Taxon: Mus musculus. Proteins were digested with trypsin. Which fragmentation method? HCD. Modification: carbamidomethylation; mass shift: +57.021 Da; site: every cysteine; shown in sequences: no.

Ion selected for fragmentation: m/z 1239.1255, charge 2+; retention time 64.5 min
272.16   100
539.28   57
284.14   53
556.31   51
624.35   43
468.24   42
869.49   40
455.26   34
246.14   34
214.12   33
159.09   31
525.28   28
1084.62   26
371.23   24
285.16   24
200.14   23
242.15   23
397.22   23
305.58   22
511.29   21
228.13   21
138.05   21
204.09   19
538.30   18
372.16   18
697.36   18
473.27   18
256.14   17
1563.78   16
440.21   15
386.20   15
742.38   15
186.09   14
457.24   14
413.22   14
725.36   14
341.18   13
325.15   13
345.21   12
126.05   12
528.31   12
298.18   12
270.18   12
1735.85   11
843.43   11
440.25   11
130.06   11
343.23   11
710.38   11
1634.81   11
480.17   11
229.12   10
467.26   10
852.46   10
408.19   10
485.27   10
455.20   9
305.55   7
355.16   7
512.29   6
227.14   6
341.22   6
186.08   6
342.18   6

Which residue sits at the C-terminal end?
It is leucine or isoleucine (L/I).

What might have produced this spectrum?
TGIVNAWTASNYDSKPWIQVNL
P(correct): 0.99

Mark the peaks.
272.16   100 [b3+]
539.28   57 [b6-NH3+]
284.14   53 [PW internal]
556.31   51 [b6+]
624.35   43 [PWIQV internal]
468.24   42 [b5-NH3+]
869.49   40 [y7+]
455.26   34 [y4-H2O+]
246.14   34 [y2+]
214.12   33 [VN internal]
159.09   31 [immonium W]
525.28   28 [PWIQ internal]
1084.62   26 [y9+]
371.23   24 [b4+]
285.16   24 [VNA internal]
200.14   23 [unknown]
242.15   23 [IQ internal]
397.22   23 [PWI internal]
305.58   22 [unknown]
511.29   21 [unknown]
228.13   21 [y2-H2O+]
138.05   21 [unknown]
204.09   19 [unknown]
538.30   18 [b6-H2O+]
372.16   18 [NAW internal]
697.36   18 [unknown]
473.27   18 [y4+]
256.14   17 [PW-CO internal]
1563.78   16 [y13+]
440.21   15 [unknown]
386.20   15 [unknown]
742.38   15 [b7+]
186.09   14 [NA internal]
457.24   14 [unknown]
413.22   14 [unknown]
725.36   14 [b7-NH3+]
341.18   13 [unknown]
325.15   13 [unknown]
345.21   12 [y3+]
126.05   12 [unknown]
528.31   12 [a6+]
298.18   12 [unknown]
270.18   12 [GIV internal]
1735.85   11 [y15+]
843.43   11 [b8+]
440.25   11 [unknown]
130.06   11 [unknown]
343.23   11 [a4+]
710.38   11 [unknown]
1634.81   11 [y14+]
480.17   11 [SNYD internal]
229.12   10 [y2-NH3+]
467.26   10 [b5-H2O+]
852.46   10 [y7-NH3+]
408.19   10 [unknown]
485.27   10 [b5+]
455.20   9 [unknown]
305.55   7 [unknown]
355.16   7 [unknown]
512.29   6 [unknown]
227.14   6 [unknown]
341.22   6 [IQV internal]
186.08   6 [unknown]
342.18   6 [QVN internal]

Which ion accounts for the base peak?
Peak m/z 272.16 -> b3+: the first 3 residues (TGI), charge 1+.